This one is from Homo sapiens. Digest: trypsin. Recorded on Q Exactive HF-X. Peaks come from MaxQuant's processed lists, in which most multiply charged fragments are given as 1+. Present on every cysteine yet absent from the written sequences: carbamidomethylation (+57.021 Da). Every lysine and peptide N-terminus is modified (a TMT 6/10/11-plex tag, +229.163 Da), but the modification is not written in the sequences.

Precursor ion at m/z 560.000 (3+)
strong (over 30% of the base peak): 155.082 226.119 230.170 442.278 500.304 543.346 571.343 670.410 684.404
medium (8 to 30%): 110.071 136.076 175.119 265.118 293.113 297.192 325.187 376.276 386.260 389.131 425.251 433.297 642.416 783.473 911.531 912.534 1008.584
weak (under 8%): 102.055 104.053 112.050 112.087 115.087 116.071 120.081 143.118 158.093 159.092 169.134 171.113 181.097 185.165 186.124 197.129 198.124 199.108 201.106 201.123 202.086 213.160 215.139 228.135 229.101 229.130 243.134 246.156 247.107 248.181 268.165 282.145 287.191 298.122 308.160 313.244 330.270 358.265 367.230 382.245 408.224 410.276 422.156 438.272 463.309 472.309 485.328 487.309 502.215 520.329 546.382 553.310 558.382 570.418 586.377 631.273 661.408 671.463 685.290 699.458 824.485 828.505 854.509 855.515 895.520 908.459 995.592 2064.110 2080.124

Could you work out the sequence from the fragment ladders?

The 3+ precursor ion, m/z 560.000, has neutral mass 1676.978 Da.

y ladder, starting at 19.018 for water plus a proton, read from the C-terminus:
y1 175.119: +156.101 = R
y2 246.156: +71.037 = A
y4 442.278: +196.122 = a gap that may be P + V (this step gives no order)
y6 684.404: +242.126 = a gap that may be E + L/I (this step gives no order)
y7 783.473: +99.069 = V
y8 854.509: +71.036 = A
y9 911.531: +57.022 = G
y10 1008.584: +97.053 = P
Last y ion to MH+: 669.40 = a gap that this step does not resolve

From a start of one proton (1.007), the b ions read from the N-terminal end:
b1 287.191: +286.184 = G with the terminal +229.16
b2 386.260: +99.069 = V
b 500.304: +114.044 = possibly N, or G + G
b 571.343: +71.039 = A
b 670.410: +99.067 = V
b 824.485: +154.075 = a gap that may be G + P (this step gives no order)
b 895.520: +71.035 = A

These singly charged ions give only part of the sequence: GV{114.044}AVPGAV{242.126}{196.122}AR.

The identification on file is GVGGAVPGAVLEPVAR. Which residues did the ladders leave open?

Gap 114.044 -> GG (114.043)
Gap 242.126 -> LE (242.127)
Gap 196.122 -> PV (196.121)
The whole peptide comes to 1676.978 Da, against 1676.978 measured.

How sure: 99%
Assignments: [(571.343, "b5"), (442.278, "y4"), (670.410, "b6"), (543.346, "a5"), (684.404, "y6"), (226.119, "internal PGA"), (500.304, "b4"), (155.082, "internal PG"), (230.170, "whole tag"), (1008.584, "y10"), (642.416, "a6"), (175.119, "y1"), (783.473, "y7"), (911.531, "y9"), (325.187, "internal GAVP"), (425.251, "y4-NH3"), (386.260, "b2"), (197.129, "internal VP"), (895.520, "b9"), (169.134, "internal VP-CO"), (824.485, "b8"), (854.509, "y8"), (102.055, "imm(E)"), (268.165, "internal AVP"), (358.265, "a2"), (287.191, "b1"), (229.130, "y2-NH3"), (215.139, "internal LE-CO"), (185.165, "internal VL-CO"), (158.093, "y1-NH3"), (553.310, "y5-H2O"), (246.156, "y2"), (171.113, "internal AV"), (243.134, "internal LE"), (472.309, "a4"), (143.118, "internal AV-CO"), (112.087, "imm(R-NH3)"), (213.160, "internal VL"), (438.272, "internal PGAVL"), (228.135, "internal GAV")]